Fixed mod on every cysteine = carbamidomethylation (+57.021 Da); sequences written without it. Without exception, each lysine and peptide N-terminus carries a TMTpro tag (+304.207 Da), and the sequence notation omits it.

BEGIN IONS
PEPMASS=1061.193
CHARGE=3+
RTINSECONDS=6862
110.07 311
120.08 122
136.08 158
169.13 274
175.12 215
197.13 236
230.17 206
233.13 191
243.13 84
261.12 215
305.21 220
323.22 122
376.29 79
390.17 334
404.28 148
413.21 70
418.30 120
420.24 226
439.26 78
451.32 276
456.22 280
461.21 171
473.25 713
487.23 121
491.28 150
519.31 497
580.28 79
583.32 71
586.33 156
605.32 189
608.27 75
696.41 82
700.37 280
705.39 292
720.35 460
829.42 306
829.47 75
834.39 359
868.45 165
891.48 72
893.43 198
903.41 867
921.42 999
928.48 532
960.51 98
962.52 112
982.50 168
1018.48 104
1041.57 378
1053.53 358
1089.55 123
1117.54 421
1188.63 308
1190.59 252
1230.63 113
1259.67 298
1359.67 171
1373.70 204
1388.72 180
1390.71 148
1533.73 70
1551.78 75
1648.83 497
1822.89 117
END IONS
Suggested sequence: DANDNSPVLESSPYEAFIVENLPGGSR - 99%
Modified residues: only the fixed ones
Theoretical neutral mass: 3180.5536 Da
Share of listed intensity explained: 71%
Bond coverage: 22 of 26
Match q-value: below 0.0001
Protein match: FAT atypical cadherin 1 (Fat1, A0A1L1SQU7)
Residues: 2826-2852
Protein's organism: Mus musculus
Order not fixed by the main ion series: P23-S26
Fragment assignments:
* 921.42 = b6
* 903.41 = b6-H2O
* 473.25 = y5
* 928.48 = y9
* 1648.83 = y15
* 720.35 = b4
* 1117.54 = b8
* 1041.57 = y10
* 834.39 = b5
* 390.17 = internal-PYE
* 1188.63 = y11
* 829.42 = y8
* 1259.67 = y12
* 700.37 = y7
* 456.22 = y5-NH3
* 169.13 = internal-PV-CO
* 197.13 = internal-PV
* 420.24 = b1
* 305.21 = whole tag
* 261.12 = internal-PY
* 175.12 = y1
* 893.43 = a6
* 233.13 = internal-PY-CO
* 605.32 = b3
* 1388.72 = y13
* 1359.67 = b10
* 136.08 = immonium Y
* 586.33 = y6
* 491.28 = b2
* 1089.55 = a8
* 120.08 = immonium F
* 1822.89 = y17
* 1230.63 = b9
* 1018.48 = b7
* 243.13 = internal-LE
* 439.26 = internal-PVLE
* 1551.78 = y14
* 608.27 = internal-PYEAF
* 1533.73 = b12

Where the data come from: The sample was obtained from Mus musculus. Sample conditions: material: chondrocytes; extract: total protein (unenriched); fraction: 06. Peptides were produced with trypsin as the protease. Acquisition was done on Orbitrap Fusion Lumos.